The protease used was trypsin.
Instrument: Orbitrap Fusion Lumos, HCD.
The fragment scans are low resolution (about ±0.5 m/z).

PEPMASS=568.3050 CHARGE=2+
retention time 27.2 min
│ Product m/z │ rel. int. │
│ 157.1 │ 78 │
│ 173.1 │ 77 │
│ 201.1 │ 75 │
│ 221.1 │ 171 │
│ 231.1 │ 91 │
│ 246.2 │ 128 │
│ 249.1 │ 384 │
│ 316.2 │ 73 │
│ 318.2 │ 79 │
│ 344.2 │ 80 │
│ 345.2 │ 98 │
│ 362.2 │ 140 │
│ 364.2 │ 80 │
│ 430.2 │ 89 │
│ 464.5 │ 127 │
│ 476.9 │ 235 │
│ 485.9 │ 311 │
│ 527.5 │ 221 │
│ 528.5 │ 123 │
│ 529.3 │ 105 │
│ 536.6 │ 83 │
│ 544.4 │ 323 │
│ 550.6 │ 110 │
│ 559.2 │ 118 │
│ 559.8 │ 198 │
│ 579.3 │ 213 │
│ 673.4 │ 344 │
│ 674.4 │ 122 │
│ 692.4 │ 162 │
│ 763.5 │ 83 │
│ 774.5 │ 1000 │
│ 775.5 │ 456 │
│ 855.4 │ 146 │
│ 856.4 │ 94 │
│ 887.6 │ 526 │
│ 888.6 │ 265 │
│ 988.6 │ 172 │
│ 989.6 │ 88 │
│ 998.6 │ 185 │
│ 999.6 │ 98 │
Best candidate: M(+15.99)TLTEAQVVK
Confidence: confident, 99%
Chemical formula: C48H86N12O17S | Calculated mass: 1134.5955 Da | Error: -0.0 ppm | Bonds covered: 7 of 9 | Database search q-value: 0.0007 | Precursor neutral mass: 1134.595 Da
Fragment annotation:
  221.1 a2
  231.1 b2-H2O
  246.2 y2
  249.1 b2
  344.2 b3-H2O
  345.2 y3
  362.2 b3
  485.9 y9-H2O^2+
  544.4 y5
  559.2 precursor-H2O^2+
  673.4 y6
  674.4 y6 iso1
  774.5 y7
  775.5 y7 iso1
  887.6 y8
  888.6 y8 iso1
  988.6 y9